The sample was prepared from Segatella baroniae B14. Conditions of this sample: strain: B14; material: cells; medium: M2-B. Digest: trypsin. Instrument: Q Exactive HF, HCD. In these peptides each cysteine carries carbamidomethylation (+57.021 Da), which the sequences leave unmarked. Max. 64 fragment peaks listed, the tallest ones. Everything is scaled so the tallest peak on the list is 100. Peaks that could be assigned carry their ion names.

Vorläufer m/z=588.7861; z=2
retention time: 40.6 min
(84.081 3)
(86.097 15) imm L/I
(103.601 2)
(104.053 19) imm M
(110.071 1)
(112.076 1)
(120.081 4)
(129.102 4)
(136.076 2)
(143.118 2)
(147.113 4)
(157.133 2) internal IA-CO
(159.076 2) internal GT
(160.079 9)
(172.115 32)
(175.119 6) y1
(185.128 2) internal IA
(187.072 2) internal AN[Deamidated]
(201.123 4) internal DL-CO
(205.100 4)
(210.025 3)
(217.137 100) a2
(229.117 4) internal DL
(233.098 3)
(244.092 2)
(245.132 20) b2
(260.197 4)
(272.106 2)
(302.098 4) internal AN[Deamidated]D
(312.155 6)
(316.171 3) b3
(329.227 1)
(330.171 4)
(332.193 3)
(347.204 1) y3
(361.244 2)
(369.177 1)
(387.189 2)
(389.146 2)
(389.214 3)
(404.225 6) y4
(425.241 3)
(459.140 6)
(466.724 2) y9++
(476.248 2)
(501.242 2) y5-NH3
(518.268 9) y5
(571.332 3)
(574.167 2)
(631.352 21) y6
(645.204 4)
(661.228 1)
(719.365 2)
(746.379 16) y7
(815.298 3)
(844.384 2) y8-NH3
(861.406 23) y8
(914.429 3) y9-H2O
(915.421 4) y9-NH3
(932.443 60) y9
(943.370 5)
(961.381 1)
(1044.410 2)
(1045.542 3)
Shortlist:
  MIAN[Deamidated]DLNGTAR (0.99)
Modified residues: deamidation on N4 | Calculated monoisotopic mass: 1175.5605 Da | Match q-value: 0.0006 | Protein's organism: Segatella baroniae